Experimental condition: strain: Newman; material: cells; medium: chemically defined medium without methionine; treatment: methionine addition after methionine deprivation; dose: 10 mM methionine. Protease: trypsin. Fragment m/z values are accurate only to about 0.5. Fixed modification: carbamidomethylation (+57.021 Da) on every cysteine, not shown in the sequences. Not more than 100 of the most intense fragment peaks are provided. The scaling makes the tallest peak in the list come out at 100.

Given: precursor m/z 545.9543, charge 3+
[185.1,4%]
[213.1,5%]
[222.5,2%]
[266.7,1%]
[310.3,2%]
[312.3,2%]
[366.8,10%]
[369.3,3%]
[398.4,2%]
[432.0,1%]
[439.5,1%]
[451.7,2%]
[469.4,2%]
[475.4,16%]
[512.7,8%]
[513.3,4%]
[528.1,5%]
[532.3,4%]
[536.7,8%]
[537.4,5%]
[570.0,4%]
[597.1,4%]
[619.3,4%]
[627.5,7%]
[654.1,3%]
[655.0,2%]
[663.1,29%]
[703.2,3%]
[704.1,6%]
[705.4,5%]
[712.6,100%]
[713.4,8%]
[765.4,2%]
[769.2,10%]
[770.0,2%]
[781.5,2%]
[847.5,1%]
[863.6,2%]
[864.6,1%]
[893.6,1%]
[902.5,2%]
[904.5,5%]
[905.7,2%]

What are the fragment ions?
369.3: y3
532.3: y4
619.3: y5
310.3: y5++
366.8: y6++
847.5: y7
570.0: y9++
627.5: y10++
663.1: y11++
712.6: y12++
475.4: y12+++
769.2: y13++
213.1: b2
312.3: b3
904.5: b8
905.7: b8 13C

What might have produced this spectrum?
VLVADKYDLSYHGR
Estimated confidence: 0.99